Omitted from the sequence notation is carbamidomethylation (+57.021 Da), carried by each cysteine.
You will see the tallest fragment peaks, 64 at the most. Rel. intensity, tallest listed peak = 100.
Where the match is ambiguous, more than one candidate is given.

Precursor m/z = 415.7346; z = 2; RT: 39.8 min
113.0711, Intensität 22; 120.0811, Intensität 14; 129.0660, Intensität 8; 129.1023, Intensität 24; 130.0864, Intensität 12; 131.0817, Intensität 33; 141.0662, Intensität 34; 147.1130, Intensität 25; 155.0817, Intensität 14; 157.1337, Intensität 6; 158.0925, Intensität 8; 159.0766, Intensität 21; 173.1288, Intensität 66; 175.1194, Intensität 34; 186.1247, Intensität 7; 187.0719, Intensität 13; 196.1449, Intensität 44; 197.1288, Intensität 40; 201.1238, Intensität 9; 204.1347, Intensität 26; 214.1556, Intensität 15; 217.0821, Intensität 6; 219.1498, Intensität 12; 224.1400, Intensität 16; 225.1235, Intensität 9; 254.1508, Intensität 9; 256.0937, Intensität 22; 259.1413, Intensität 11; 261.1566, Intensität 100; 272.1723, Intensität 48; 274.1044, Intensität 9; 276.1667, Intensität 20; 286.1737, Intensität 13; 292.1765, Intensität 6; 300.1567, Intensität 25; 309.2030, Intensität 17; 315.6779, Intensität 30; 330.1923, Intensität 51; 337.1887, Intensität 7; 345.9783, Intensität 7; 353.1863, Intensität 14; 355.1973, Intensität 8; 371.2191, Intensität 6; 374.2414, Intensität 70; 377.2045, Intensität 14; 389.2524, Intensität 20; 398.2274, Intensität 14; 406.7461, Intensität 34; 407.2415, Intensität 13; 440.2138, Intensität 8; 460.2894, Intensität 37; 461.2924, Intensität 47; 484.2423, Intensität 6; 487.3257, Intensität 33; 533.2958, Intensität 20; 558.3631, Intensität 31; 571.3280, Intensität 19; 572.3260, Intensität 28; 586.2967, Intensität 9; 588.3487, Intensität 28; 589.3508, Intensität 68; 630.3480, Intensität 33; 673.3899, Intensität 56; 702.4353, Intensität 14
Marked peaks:
173.13: a2
630.35: y6
315.68: y6²⁺
147.11: y1
129.10: y1-H2O
533.30: y5
377.20: y3
130.09: y1-NH3
201.12: b2
355.20: b4
337.19: b4-H2O
Suggested sequence: SIPGVTEK, good
Calculated mass: 829.4545 Da | Precursor mass error: +0.1 ppm | Explained intensity: 16% | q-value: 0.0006 | Neutral mass: 829.455 Da | Order not shown by the fragments: S1-I2, T6-E7
Likely co-fragmented peptide: GTDALIGGK, charge 2, m/z 416.23; its peaks: b2 159.08, y2 204.13, y3 261.16, b3 274.10, y4 374.24, y5 487.33, y6 558.36, y7 673.39

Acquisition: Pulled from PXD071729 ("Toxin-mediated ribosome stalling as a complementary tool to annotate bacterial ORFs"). Sampled organism(s): Mycobacterium tuberculosis H37Rv. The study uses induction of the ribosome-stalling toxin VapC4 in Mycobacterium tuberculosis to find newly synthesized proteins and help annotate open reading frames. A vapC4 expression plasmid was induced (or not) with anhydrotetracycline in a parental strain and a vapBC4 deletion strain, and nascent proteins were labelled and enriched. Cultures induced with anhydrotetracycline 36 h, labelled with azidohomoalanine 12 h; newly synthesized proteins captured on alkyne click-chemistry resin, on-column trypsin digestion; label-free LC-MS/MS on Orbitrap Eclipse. Digestion: trypsin. MS/MS acquired on Orbitrap Eclipse.